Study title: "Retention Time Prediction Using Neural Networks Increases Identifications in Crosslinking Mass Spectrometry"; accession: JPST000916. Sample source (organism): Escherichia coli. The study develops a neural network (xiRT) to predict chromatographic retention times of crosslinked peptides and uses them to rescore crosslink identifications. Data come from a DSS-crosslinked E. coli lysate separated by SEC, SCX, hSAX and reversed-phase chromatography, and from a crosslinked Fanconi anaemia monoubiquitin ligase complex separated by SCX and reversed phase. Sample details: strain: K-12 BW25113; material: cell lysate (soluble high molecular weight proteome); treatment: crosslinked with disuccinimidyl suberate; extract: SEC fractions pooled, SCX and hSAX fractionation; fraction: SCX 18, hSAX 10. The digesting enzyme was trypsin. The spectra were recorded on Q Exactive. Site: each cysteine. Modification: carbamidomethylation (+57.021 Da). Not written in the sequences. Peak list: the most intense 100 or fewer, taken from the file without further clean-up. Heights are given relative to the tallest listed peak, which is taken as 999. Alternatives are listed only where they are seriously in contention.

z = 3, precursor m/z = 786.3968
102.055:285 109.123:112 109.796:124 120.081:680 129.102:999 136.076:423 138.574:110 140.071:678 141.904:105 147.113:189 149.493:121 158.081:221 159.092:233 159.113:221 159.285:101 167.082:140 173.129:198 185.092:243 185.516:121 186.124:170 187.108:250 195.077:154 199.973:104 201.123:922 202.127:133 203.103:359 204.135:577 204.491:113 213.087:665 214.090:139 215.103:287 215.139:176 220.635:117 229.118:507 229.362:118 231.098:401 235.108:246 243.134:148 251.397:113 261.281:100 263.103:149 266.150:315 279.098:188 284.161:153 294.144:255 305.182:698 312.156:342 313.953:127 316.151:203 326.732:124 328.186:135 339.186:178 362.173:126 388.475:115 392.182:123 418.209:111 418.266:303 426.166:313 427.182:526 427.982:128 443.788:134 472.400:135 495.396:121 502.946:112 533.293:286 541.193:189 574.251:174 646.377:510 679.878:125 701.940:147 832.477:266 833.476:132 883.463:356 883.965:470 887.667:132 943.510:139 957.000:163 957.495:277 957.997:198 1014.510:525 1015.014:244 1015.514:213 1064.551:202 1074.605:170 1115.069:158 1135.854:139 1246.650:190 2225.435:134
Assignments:
147.113  y1
204.135  y2
305.182  y3
418.266  y4
533.293  y5
646.377  y6
832.477  y8
1074.605  y10
1246.650  y12
883.463  y16++
957.000  y17++
1014.510  y18++
231.098  b2
129.102  y1-H2O
186.124  y2-H2O
187.108  y2-NH3
201.123  y4-NH3++
943.510  y9-H2O
213.087  b2-H2O
312.156  b3-H2O
427.182  b4-H2O
574.251  b5-H2O
102.055  a1
203.103  a2
215.103  int(VD)
215.139  int(LT)
229.118  int(DL)
235.108  int(DF-CO)
243.134  int(LE)
263.103  int(DF)
279.098  int(YD)
316.151  int(TVD)
328.186  int(VLD)
362.173  int(VDF)
392.182  int(YDL)
426.166  int(DFY)
541.193  int(DFYD)
120.081  F immonium
136.076  Y immonium
214.090  b2-H2O iso1
833.476  y8 iso1
883.965  y16++ iso1
957.495  y17++ iso1
957.997  y17++ iso2
1015.014  y18++ iso1
1015.514  y18++ iso2
Rank 1: ETVDFYDLKGDLESVLDLTGK
Confidence in the match: 0.99
Alternative assignments: -
Calculated mass: 2356.1686 Da | Cleavages seen: 13 of 20 | Neutral mass: 2356.169 Da